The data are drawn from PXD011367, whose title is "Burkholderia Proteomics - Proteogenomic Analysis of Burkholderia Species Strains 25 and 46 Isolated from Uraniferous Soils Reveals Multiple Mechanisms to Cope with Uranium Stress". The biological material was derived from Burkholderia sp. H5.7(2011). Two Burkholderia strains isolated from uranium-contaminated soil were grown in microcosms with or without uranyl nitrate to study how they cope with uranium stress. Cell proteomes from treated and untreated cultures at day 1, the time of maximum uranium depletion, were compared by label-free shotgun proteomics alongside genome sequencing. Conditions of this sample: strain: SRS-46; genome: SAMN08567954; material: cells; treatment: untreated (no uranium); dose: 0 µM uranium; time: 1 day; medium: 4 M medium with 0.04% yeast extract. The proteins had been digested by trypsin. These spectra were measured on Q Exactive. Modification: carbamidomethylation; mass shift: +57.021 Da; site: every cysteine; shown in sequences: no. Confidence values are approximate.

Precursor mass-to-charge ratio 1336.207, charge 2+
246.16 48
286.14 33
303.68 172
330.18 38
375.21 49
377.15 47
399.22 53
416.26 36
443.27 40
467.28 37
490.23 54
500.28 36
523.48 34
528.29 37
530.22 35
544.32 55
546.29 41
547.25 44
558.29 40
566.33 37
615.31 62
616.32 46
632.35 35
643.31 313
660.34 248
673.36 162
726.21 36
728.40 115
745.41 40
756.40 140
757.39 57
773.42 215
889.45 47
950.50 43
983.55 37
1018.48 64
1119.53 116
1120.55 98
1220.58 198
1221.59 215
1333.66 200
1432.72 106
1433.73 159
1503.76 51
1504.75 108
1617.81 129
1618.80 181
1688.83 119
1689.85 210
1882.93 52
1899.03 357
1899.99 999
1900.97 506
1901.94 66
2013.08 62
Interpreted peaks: 246.16: y2 +AR, 416.26: y4 +AV, 544.32: y5 +Q, 673.36: y6 +E, 889.45: y8 +TD, 1018.48: y9 +E, 1119.53: y10 +T, 1220.58: y11 +T, 1333.66: y12 +L, 1432.72: y13 +V, 1503.76: y14 +A, 1617.81: y15 +N, 1688.83: y16 +A, 399.22: b4, 546.29: b5 +F, 660.34: b6 +N, 773.42: b7 +L, 983.55: b9 +PI, 528.29: b5-H2O, 643.31: b6-NH3, 756.40: b7-NH3, 286.14: GLD internal, 375.21: FNL internal, 490.23: LDFN internal, 566.33: PIANAV internal, 1221.59: y11 13C, 1433.73: y13 13C, 1618.80: y15 13C
Peptide matches:
1) IGLDFNLPIANAVLTTETDEQAVAR 0.99
Calculated monoisotopic mass: 2670.3865 Da; Intensity explained: 48%; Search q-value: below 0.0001; Measured neutral mass: 2670.399 Da